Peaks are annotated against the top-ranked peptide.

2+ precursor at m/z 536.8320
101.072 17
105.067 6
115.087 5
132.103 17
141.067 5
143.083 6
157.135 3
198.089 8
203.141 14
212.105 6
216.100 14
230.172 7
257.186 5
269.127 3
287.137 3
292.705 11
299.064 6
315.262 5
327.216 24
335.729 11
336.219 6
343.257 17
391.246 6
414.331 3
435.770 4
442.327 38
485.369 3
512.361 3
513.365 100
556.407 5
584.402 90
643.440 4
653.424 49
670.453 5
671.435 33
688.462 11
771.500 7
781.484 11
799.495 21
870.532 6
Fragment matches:
132.103: y1
203.141: y2
343.257: b1
442.327: b2
513.365: b3
584.402: b4
671.435: b5
799.495: b6
870.532: b7
653.424: b5-H2O
781.484: b6-H2O
315.262: a1
414.331: a2
485.369: a3
556.407: a4
643.440: a5
771.500: a6
115.087: int. AA-CO
143.083: int. AA
198.089: int. SQ-H2O
216.100: int. SQ
269.127: int. ASQ-H2O
287.137: int. ASQ
101.072: Q immonium
230.172: cleaved tag
Top hit: [TMT6plex]-LVAASQAAL [0.99]
Modifications: a TMT 6/10/11-plex tag on the N-terminus
Elemental formula: C45[13C]4H86N11[15N]O14
Monoisotopic mass: 1071.6491 Da
Cleavages seen: 8 of 8
From protein: Albumin (ALB, P02768)
Residues: 599-607
Termini: one end was not made by the enzyme
Order not shown by the fragments: none

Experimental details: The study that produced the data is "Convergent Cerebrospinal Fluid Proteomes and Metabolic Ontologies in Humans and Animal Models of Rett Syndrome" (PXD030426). Species in the dataset: Homo sapiens and Rattus norvegicus. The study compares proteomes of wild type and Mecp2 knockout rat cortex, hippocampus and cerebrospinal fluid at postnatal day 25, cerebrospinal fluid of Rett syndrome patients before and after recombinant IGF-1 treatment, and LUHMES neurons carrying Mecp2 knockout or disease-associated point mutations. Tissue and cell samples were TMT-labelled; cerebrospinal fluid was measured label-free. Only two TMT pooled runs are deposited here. Digestion was done with trypsin. Acquisition details: instrument Orbitrap Fusion Lumos, fragmentation HCD.